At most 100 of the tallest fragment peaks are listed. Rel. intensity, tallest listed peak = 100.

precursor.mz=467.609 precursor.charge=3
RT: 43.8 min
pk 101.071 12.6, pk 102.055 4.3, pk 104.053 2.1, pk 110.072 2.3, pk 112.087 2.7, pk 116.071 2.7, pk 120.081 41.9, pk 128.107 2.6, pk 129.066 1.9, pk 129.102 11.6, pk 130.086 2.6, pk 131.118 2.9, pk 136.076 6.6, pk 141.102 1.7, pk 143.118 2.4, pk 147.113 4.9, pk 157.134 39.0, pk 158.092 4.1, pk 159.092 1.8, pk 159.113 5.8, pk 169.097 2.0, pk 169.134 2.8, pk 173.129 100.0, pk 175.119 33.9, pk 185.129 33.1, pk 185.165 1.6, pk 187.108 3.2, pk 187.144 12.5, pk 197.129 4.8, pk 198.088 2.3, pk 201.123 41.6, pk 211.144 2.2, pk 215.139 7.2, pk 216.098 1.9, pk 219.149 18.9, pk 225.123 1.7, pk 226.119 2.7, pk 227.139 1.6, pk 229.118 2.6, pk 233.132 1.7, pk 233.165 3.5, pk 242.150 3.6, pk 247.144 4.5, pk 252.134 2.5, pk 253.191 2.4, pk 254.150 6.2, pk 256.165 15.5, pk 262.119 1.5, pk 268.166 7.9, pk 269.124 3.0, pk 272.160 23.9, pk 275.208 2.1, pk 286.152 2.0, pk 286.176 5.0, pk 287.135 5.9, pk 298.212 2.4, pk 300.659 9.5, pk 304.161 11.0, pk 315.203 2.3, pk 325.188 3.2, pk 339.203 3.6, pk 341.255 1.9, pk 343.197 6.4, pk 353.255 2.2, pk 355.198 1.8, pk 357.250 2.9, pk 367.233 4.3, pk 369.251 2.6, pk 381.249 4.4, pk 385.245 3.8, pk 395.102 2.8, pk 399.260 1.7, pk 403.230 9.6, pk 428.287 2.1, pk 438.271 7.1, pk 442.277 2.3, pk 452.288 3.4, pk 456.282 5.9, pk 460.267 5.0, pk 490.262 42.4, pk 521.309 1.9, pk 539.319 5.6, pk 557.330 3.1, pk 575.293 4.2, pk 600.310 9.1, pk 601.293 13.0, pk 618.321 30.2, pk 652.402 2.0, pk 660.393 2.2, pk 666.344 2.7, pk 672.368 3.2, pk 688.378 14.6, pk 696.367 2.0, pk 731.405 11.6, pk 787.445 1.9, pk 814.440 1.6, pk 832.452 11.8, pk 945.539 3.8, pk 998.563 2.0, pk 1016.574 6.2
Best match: SLAIALTLQSVER (confident)
Modifications: none
Formula: C61H109N17O20
Calculated mass: 1399.8035 Da
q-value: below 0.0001
Protein match: Phenylalanine--tRNA ligase beta subunit (pheT, B6EN07)
Residues: 755-767
Protein's organism: Aliivibrio salmonicida
Stretches of unproven order: S1-L2
Peak identities:
| m/z | ion |
|---|---|
| 101.071 | imm(Q) |
| 102.055 | imm(E) |
| 112.087 | imm(R-NH3) |
| 157.134 | int(LA-CO) |
| 158.092 | y1-NH3 |
| 159.113 | int(SV-CO) |
| 169.097 | int(SV-H2O) |
| 173.129 | a2 |
| 175.119 | y1 |
| 185.129 | int(LA) |
| 187.108 | int(SV) |
| 187.144 | int(LT-CO) |
| 197.129 | int(LT-H2O) |
| 198.088 | int(QS-H2O) |
| 201.123 | b2 |
| 215.139 | int(LT) |
| 216.098 | int(QS) |
| 229.118 | int(VE) |
| 242.150 | int(LQ) |
| 254.150 | b3-H2O |
| 256.165 | int(AIA) |
| 268.166 | int(ALT-H2O) |
| 272.160 | b3 |
| 286.152 | y2-H2O |
| 286.176 | int(ALT) |
| 287.135 | y2-NH3 |
| 298.212 | int(LAI) |
| 300.659 | y5-H2O²⁺ |
| 304.161 | y2 |
| 325.188 | int(TLQ-H2O) |
| 343.197 | int(TLQ) |
| 357.250 | a4 |
| 367.233 | b4-H2O |
| 369.251 | int(LAIA) |
| 385.245 | b4 |
| 399.260 | int(IALT) |
| 403.230 | y3 |
| 428.287 | a5 |
| 438.271 | b5-H2O |
| 456.282 | b5 |
| 490.262 | y4 |
| 600.310 | y5-H2O |
| 601.293 | y5-NH3 |
| 618.321 | y5 |
| 652.402 | b7-H2O |
| 731.405 | y6 |
| 814.440 | y7-H2O |
| 832.452 | y7 |
| 945.539 | y8 |
| 998.563 | y9-H2O |
| 1016.574 | y9 |

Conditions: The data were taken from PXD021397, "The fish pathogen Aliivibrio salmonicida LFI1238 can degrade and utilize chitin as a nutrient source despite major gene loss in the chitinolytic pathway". The sample analysed here came from Aliivibrio salmonicida LFI1238. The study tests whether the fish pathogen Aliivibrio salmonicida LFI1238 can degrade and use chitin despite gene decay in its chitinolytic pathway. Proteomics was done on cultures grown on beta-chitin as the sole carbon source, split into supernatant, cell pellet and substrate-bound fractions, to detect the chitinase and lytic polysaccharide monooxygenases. Conditions of this sample: strain: LFI1238; medium: minimal medium with 1% beta-chitin as sole carbon source; time: mid-exponential phase. Protease used: trypsin. Which instrument and fragmentation? Q Exactive and HCD.